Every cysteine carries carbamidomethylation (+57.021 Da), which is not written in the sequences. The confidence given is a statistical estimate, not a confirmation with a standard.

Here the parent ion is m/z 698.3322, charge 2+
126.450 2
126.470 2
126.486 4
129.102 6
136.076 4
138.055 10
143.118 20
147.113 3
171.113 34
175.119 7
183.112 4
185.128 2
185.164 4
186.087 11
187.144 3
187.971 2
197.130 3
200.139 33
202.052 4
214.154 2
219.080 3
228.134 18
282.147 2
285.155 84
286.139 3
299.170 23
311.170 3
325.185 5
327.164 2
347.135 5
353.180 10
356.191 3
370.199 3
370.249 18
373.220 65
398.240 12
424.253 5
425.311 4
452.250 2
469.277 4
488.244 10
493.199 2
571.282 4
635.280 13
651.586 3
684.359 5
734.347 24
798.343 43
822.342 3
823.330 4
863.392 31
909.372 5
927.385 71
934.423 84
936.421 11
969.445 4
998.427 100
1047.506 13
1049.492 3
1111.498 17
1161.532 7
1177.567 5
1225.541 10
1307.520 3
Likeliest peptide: VANLAEYM(+15.99)DPTR, probability 0.99
Mods: oxidation on M8
Molecular formula: C59H94N16O21S
Monoisotopic mass: 1394.6500 Da
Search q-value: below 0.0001
Residues the ladder does not order: V1-A2, P10-T11
Peaks accounted for: {"imm. Y": 136.076, "a_2": 143.118, "b_2": 171.113, "y_1": 175.119, "int(LA)": 185.128, "int(AN)": 186.087, "int(NL-CO)": 200.139, "int(NL)": 228.134, "b_3": 285.155, "int(ANL)": 299.170, "y_3-NH3": 356.191, "y_3": 373.220, "b_4": 398.240, "b_5-NH3": 452.250, "b_5": 469.277, "y_4": 488.244, "y_5-CH4SO": 571.282, "y_5": 635.280, "y_6-CH4SO": 734.347, "y_6": 798.343, "y_7-CH4SO": 863.392, "y_7-H2O": 909.372, "y_7": 927.385, "y_8-CH4SO": 934.423, "y_8": 998.427, "y_9-CH4SO": 1047.506, "y_9": 1111.498, "y_10": 1225.541}

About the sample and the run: Sample from Sordaria macrospora. Experimental condition: strain: R19027 (wild type); genotype: wild type; genome: PRJNA391581; material: mycelium; time: 7 days; medium: BMM liquid medium; method: trypsin digestion, pH 8. The digest was prepared with trypsin.